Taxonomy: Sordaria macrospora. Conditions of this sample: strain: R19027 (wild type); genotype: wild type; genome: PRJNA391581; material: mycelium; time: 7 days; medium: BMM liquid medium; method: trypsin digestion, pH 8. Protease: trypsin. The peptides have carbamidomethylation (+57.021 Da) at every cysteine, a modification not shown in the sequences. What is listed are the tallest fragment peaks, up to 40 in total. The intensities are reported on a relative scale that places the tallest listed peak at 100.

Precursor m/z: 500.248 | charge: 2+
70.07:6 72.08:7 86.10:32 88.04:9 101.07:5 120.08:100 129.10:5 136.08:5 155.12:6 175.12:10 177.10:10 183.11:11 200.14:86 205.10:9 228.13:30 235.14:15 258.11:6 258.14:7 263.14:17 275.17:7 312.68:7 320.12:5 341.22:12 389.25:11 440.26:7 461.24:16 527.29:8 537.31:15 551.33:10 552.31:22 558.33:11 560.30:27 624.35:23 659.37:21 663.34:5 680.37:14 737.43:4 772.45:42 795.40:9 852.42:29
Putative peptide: FGDQYLTR
Match confidence: 99%
Runners-up: none
Molecular formula: C45H66N12O14
Calculated monoisotopic mass: 998.4821 Da
Share of listed intensity explained: 40%
Bonds covered: 6 of 7
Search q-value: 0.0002
From protein: Endocytosis protein 3 (SMACR_01000, A0A8S8ZLS1)
Organism: Sordaria macrospora
Order taken from the database: L6-T7
Fragment ions: {"86.10": "imm(L/I)", "88.04": "imm(D)", "101.07": "imm(Q)", "120.08": "imm(F)", "136.08": "imm(Y)", "175.12": "y1", "177.10": "a2", "205.10": "b2", "320.12": "b3", "389.25": "y3", "552.31": "y4", "663.34": "y5-NH3", "680.37": "y5", "795.40": "y6", "852.42": "y7"}